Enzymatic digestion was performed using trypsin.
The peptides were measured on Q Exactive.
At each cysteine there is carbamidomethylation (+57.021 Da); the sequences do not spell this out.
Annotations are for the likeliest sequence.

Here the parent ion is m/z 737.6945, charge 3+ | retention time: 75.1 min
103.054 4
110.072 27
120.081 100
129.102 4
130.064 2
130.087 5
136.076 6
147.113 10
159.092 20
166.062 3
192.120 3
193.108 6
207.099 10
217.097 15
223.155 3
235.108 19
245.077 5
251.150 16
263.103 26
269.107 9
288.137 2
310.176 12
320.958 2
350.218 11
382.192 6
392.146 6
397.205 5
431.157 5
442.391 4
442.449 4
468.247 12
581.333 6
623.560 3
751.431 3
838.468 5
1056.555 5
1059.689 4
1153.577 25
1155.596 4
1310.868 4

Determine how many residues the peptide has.
19 residues in total.

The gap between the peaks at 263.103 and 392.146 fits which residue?
The gap comes to 129.043. The residue that fits is glutamate (E), residue mass 129.043.

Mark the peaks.
y1 +K: 147.113
y2 +Y: 310.176
y3 +S: 397.205
y4 +A: 468.247
y5 +I: 581.333
y7 +GI: 751.431
y8 +S: 838.468
y10 +SM: 1056.555
y11 +P: 1153.577
b2 +FD: 263.103
b3 +E: 392.146
y1-H2O: 129.102
y1-NH3: 130.087
a2: 235.108
int LH-CO: 223.155
int DE: 245.077
int LH: 251.150
int HM: 269.107
int VLH: 350.218
int LHM: 382.192
int DEW: 431.157
Imm-H: 110.072
Imm-F: 120.081
Imm-Y: 136.076
Imm-W: 159.092

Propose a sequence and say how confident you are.
FDEWVLHMPSMSGIIASYK
Certainty: almost certain
Runners-up: none